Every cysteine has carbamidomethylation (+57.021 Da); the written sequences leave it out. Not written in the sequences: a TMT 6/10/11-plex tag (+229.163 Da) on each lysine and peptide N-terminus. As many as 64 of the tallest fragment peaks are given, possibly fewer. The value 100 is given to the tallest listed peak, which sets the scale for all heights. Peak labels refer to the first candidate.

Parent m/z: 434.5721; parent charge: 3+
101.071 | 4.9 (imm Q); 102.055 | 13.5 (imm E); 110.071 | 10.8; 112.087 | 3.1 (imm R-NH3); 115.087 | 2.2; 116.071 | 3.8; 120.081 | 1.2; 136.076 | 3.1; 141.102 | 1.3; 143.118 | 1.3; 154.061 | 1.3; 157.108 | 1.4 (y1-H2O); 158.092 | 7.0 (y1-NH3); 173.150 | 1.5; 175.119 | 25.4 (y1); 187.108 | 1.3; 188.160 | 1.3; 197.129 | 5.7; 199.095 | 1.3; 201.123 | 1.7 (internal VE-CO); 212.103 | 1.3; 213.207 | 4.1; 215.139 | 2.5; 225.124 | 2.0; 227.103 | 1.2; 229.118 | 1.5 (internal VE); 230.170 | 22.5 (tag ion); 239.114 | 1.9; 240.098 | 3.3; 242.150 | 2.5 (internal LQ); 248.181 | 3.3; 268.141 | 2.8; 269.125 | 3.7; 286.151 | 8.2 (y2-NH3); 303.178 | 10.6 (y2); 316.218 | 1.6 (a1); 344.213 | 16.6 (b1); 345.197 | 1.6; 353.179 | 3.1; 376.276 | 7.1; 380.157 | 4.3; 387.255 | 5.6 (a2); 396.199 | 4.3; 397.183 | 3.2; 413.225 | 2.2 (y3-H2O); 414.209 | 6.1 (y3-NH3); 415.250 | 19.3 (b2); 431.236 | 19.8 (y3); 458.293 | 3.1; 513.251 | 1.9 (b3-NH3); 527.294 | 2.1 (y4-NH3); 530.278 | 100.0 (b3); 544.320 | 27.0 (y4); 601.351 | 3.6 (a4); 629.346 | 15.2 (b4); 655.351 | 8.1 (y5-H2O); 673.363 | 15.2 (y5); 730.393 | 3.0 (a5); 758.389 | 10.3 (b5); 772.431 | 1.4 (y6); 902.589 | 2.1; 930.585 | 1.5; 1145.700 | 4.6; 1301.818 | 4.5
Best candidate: NADVELQQR (confident, 99%)
Calculated monoisotopic mass: 1300.6938 Da; Matched intensity: 78%; Cleavages seen: 8 of 8; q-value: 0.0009; Neutral mass: 1300.694 Da; Order not fixed by the main ion series: none

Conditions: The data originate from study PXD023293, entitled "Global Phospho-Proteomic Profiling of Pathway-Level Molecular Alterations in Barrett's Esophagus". Source species: Homo sapiens. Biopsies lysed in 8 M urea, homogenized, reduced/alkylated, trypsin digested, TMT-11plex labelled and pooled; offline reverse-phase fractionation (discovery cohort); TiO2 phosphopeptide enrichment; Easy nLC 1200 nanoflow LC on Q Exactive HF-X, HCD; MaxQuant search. Sample details: material: esophageal biopsy; multiplexed: Barrett's esophagus, paired adjacent normal and non-Barrett's control biopsies. Protease used: trypsin. Recorded on Q Exactive HF-X. The software merged each recognised isotope cluster into one peak at charge 1.